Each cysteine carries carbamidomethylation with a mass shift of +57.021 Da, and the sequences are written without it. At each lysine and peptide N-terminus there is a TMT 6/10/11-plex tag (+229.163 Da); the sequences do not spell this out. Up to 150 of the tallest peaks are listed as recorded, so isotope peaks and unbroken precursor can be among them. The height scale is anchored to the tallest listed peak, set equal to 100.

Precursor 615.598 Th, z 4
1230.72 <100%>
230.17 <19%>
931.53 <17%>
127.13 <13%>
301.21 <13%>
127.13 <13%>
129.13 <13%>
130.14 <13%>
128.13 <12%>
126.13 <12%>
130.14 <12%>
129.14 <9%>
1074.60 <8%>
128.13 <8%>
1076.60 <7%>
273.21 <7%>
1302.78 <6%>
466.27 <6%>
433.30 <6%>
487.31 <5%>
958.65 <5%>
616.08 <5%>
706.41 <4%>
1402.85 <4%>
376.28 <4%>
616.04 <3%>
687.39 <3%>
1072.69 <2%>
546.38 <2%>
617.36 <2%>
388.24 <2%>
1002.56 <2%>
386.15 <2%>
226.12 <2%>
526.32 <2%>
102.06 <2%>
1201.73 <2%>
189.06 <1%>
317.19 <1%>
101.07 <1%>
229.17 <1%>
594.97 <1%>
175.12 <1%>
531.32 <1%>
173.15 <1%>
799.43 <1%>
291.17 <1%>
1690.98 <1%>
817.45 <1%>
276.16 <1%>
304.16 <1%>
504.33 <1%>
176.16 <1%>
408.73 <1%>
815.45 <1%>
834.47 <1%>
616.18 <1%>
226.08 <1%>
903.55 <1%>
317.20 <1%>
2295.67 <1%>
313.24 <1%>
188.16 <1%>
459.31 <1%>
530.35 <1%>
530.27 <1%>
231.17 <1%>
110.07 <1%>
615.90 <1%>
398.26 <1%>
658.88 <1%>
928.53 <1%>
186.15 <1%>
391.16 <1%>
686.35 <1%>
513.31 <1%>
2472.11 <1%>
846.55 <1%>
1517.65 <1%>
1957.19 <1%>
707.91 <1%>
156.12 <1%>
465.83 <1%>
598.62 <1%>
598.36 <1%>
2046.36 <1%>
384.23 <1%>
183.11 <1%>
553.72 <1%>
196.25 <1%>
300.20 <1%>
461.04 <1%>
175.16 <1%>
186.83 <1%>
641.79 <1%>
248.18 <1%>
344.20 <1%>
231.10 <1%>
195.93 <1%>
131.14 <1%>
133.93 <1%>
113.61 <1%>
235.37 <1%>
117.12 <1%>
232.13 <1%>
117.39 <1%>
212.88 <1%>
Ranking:
* SAVEAQNEVTENPKQK	90%
Mods: only the fixed ones; Molecular formula: C97[13C]12H182N25[15N]3O35; Bonds covered: 11 of 15; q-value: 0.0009; Protein match: Leucine-rich repeat flightless-interacting protein 1 (LRRFIP1, Q32MZ4); Protein positions: 618-633; Organism: Homo sapiens; Measured neutral mass: 2458.363 Da; Order not fixed by the main ion series: E4-A5, N7-V9, P13-K14
Annotation:
* 230.17 = whole tag
* 127.13 = reporter ion
* 127.13 = reporter ion
* 129.13 = reporter ion
* 130.14 = reporter ion
* 128.13 = reporter ion
* 126.13 = reporter ion
* 130.14 = reporter ion
* 129.14 = reporter ion
* 128.13 = reporter ion
* 1302.78 = y7
* 487.31 = b3
* 958.65 = y4
* 376.28 = y1
* 687.39 = b5
* 1072.69 = y5
* 388.24 = b2
* 102.06 = imm(E)
* 1201.73 = y6
* 101.07 = imm(Q)
* 504.33 = y2
* 815.45 = b6
* 317.20 = b1
* 459.31 = a3
* 231.17 = whole tag M+1
* 131.14 = reporter ion

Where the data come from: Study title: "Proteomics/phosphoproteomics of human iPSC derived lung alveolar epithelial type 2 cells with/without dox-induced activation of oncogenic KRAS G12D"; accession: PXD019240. The sample was obtained from Homo sapiens. Proteolysis was carried out with trypsin. Data were collected on Q Exactive HF-X. The peak lists were processed by MaxQuant, which moves fragments of known charge to their 1+ m/z.